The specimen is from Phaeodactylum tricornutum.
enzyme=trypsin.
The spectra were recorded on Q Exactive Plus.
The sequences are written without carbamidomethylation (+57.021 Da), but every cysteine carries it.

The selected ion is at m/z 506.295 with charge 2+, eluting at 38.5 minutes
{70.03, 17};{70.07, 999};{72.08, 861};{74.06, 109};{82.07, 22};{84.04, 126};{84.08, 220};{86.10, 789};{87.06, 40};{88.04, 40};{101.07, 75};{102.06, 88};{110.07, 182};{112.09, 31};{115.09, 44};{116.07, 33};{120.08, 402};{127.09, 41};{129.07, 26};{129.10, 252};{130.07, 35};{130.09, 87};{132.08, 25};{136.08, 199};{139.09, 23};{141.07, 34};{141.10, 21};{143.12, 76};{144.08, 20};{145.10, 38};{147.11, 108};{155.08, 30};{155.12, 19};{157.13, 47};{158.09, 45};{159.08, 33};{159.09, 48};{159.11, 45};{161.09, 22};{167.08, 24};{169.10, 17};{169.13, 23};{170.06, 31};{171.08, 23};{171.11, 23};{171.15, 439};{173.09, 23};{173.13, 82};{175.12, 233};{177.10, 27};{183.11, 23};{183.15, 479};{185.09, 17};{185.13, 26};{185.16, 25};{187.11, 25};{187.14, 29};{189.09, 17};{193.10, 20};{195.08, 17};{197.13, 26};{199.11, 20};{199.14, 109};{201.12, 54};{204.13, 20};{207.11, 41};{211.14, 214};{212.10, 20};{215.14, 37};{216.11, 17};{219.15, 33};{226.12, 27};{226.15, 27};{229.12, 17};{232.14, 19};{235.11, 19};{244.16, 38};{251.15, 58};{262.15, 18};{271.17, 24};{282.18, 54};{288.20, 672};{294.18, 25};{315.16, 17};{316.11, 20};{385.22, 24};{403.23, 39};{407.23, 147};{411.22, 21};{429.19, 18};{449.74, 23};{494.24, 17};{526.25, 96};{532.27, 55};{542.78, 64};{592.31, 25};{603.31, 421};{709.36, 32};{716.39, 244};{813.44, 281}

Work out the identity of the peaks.
- 175.12: y1 +R
- 288.20: y2 +I
- 403.23: y3 +D
- 532.27: y4 +E
- 603.31: y5 +A
- 716.39: y6 +L
- 813.44: y7 +P
- 407.23: y7^2
- 199.14: b2 +VV
- 158.09: y1-NH3
- 271.17: y2-NH3
- 385.22: y3-H2O
- 171.15: a2
- 157.13: internal LA-CO
- 169.13: internal VP-CO
- 183.15: internal PL-CO
- 185.13: internal LA
- 197.13: internal VP
- 201.12: internal DI-CO
- 211.14: internal PL
- 229.12: internal DI
- 282.18: internal PLA
- 316.11: internal AED
- 411.22: internal PLAE
- 429.19: internal LAED
- 526.25: internal PLAED
- 70.07: immonium P
- 72.08: immonium V
- 84.04: immonium E-H2O
- 86.10: immonium L/I
- 88.04: immonium D
- 102.06: immonium E
- 112.09: immonium R-NH3

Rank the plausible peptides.
VVPLAEDIR
ID confidence: 99%
Runners-up: none